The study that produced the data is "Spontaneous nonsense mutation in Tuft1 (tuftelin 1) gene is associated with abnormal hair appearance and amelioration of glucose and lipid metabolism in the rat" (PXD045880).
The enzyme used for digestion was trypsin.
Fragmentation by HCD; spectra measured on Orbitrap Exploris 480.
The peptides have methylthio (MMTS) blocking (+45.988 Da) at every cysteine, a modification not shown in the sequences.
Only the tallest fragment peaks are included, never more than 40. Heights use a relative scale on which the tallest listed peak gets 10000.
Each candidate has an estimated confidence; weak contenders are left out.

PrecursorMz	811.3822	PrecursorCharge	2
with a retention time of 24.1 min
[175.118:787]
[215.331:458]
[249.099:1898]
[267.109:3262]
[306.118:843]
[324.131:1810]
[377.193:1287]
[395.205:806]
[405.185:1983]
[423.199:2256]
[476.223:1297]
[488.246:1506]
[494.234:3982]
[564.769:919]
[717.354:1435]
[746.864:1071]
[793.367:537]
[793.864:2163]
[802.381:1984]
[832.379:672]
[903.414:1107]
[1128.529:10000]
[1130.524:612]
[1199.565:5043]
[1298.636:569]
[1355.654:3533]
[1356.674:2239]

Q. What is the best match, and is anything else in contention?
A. EHGVAPQADSAAPSER, probability 99%

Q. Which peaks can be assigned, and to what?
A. 175.118 is y1, 488.246 is y4, 717.354 is y7, 832.379 is y8, 903.414 is y9, 1128.529 is y11, 564.769 is y11²⁺, 1199.565 is y12, 1298.636 is y13, 1355.654 is y14, 746.864 is y15²⁺, 267.109 is b2, 324.131 is b3, 423.199 is b4, 494.234 is b5, 249.099 is b2-H2O, 306.118 is b3-H2O, 405.185 is b4-H2O, 476.223 is b5-H2O, 395.205 is a4, 802.381 is prec-H2O²⁺